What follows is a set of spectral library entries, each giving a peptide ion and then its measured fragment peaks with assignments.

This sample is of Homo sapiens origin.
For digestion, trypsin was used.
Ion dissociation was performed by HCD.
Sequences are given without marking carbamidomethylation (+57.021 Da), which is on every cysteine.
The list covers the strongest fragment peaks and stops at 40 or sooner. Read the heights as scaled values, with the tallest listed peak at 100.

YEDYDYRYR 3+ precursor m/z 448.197
```text
102.055/11% <Imm-E>;
110.071/12%;
120.081/9%;
129.102/7%;
130.065/7%;
136.076/100% <Imm-Y>;
137.116/17%;
147.044/7%;
155.128/5%;
167.055/7%;
173.129/9%;
175.119/7% <y1>;
185.127/5%;
197.129/14%;
201.124/6%;
215.139/8%;
251.102/8%;
251.150/6%;
265.118/23% <a2>;
293.112/5% <b2>;
329.177/67% <y4^2>;
359.028/14%;
361.026/60%;
363.023/7%;
423.234/7%;
431.086/10%;
468.221/30% <y6^2>;
478.751/12%;
525.736/46% <y7^2>;
540.805/7%;
581.250/17% <y8-H2O^2>;
590.256/47% <y8^2>;
591.337/17%;
605.353/5%;
621.336/11%;
640.316/6% <y4-NH3>;
706.350/8%;
755.346/5% <y5-NH3>;
783.368/6%;
819.434/7%
```
Match confidence: 99%

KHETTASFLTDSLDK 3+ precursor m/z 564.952
```text
110.072/30% <Imm-H>;
120.081/100% <Imm-F>;
129.103/20% <y1-H2O>;
136.076/13%;
147.113/13% <y1>;
173.093/6% <int. TA>;
183.150/5%;
207.114/15% <int. SF-CO>;
217.082/7% <int. TD>;
231.125/6%;
233.165/11%;
235.108/11% <int. SF>;
251.151/6%;
262.139/25% <y2>;
267.108/6% <int. HE>;
304.114/16% <int. TDS>;
420.705/5%;
439.228/14%;
442.716/6% <b8-H2O^2>;
462.257/24% <y4>;
555.357/26%;
577.279/23% <y5>;
660.396/12%;
678.331/99% <y6>;
706.344/44%;
710.331/13%;
711.448/11%;
737.358/26% <b7-H2O>;
755.364/24% <b7>;
773.479/14%;
791.412/51% <y7>;
803.394/23%;
826.473/17%;
884.427/14% <b8-H2O>;
888.483/6%;
890.463/14%;
902.440/29% <b8>;
916.476/12%;
920.461/11% <y8-H2O>;
938.477/12% <y8>
```
Match confidence: 99%

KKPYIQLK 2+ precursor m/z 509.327
```text
101.107/6% <a1>;
102.055/6%;
110.071/17%;
112.087/5%;
120.081/6%;
129.102/100% <y1-H2O>;
130.065/5%;
130.086/15% <y1-NH3>;
136.076/11% <Imm-Y>;
143.118/5%;
147.113/24% <y1>;
159.091/12%;
169.061/5%;
173.128/9%;
175.118/14%;
186.087/14%;
187.107/10%;
200.103/5%;
215.139/6%;
222.160/6%;
226.118/8%;
235.110/17%;
240.170/5% <b2-NH3>;
244.128/5%;
257.197/9% <b2>;
261.123/9%;
261.155/7%;
374.205/7% <int. PYI>;
381.233/5% <y6^2>;
388.257/5% <y3>;
457.213/15%;
500.250/5%;
501.337/5% <y4>;
502.264/10% <int. PYIQ>;
570.299/9%;
615.349/6% <int. PYIQL>;
718.392/6%;
756.376/7%;
761.454/49% <y6>;
871.402/5%
```
Match confidence: 95%

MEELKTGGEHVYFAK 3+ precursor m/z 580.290
```text
110.073/28% <Imm-H>;
120.082/14% <Imm-F>;
129.103/100% <y1-H2O>;
130.088/28% <y1-NH3>;
136.077/16% <Imm-Y>;
147.114/36% <y1>;
187.145/12%;
188.076/32%;
215.141/19%;
218.151/24% <y2>;
233.097/68% <a2>;
259.095/20% <int. EE>;
261.092/62% <b2>;
313.026/12%;
365.222/24% <y3>;
382.713/25% <y6^2>;
390.137/35% <b3>;
487.594/17%;
528.286/41% <y4>;
530.609/12%;
554.779/33% <y10^2>;
556.761/39% <b10^2>;
592.297/13%;
606.294/22% <b11^2>;
610.314/12% <y11-NH3^2>;
618.828/57% <y11^2>;
627.356/24% <y5>;
675.369/24% <y12^2>;
675.870/27% <y12^2+i>;
687.825/14% <b12^2>;
730.886/37% <y13-H2O^2>;
739.892/50% <y13^2>;
761.378/12%;
764.417/16% <y6>;
795.410/14% <y14-H2O^2>;
795.911/18% <y14-H2O^2+i>;
804.417/41% <y14^2>;
975.456/13% <b9>;
1007.511/20% <y9>;
1108.553/43% <y10>
```
Match confidence: 99%

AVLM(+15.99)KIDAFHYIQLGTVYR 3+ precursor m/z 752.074
```text
110.072/53% <Imm-H>;
136.076/8% <Imm-Y>;
143.118/43% <a2>;
171.113/43% <b2>;
180.102/20%;
284.196/29% <b3>;
313.024/8%;
431.228/8% <b4>;
486.753/17%;
539.805/19%;
557.808/11%;
568.288/18%;
571.807/51% <b10^2>;
595.320/69% <y5>;
625.340/27% <y10^2>;
653.336/28% <b11^2>;
658.009/10%;
695.369/30% <y17^3>;
695.706/43% <y17^3+i>;
696.385/12%;
708.404/47% <y6>;
730.739/48% <parent-CH4SO^3>;
734.399/11% <y12^2>;
734.885/8%;
773.901/9% <b13^2>;
787.437/17% <b7>;
791.903/27% <y13^2>;
836.465/100% <y7>;
848.442/35% <y14^2>;
906.438/19%;
912.495/49% <y15^2>;
949.547/94% <y8>;
954.016/35% <y16-CH4SO^2>;
986.009/18% <y16^2>;
1005.552/32% <b9>;
1010.551/25% <y17-CH4SO^2>;
1042.551/30% <y17^2>;
1043.068/40%;
1112.609/79% <y9>;
1249.651/13%
```
Match confidence: 99%